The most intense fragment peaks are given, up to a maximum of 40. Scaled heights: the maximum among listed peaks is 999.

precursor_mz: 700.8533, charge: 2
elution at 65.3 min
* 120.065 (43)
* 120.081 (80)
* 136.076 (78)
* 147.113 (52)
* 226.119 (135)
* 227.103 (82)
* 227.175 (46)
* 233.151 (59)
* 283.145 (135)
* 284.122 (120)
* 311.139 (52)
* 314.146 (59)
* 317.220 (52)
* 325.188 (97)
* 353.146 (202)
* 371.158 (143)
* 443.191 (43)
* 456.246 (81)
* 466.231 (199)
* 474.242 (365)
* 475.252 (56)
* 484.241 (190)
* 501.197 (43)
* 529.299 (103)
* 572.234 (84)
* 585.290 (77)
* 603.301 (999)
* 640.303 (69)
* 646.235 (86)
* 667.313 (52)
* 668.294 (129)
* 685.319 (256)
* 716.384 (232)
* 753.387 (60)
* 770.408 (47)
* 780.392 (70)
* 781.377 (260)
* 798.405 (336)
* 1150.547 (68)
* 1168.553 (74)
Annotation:
* 120.07 = y1
* 227.10 = int PE
* 227.18 = int LL
* 233.15 = y2
* 314.15 = b3
* 371.16 = int PEGS
* 443.19 = b4
* 484.24 = int PEGSI
* 501.20 = int NQEE
* 572.23 = b5
* 585.29 = y6-H2O
* 603.30 = y6
* 667.31 = b6-H2O
* 668.29 = b6-NH3
* 685.32 = b6
* 716.38 = y7
* 770.41 = a7
* 780.39 = b7-H2O
* 781.38 = b7-NH3
* 798.41 = b7
* 1150.55 = b11-H2O
* 1168.55 = b11
Best hit: ANQEELLPEGSIT
P(correct): 0.99
Molecular formula: C59H97N15O24
Monoisotopic mass: 1399.6831 Da
Intensity explained: 63%
Backbone bonds with an ion: 7 of 12
Organism: Bos taurus

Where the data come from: Proteins were proteolysed with trypsin. Note that the data were acquired on Orbitrap Fusion Lumos with HCD fragmentation.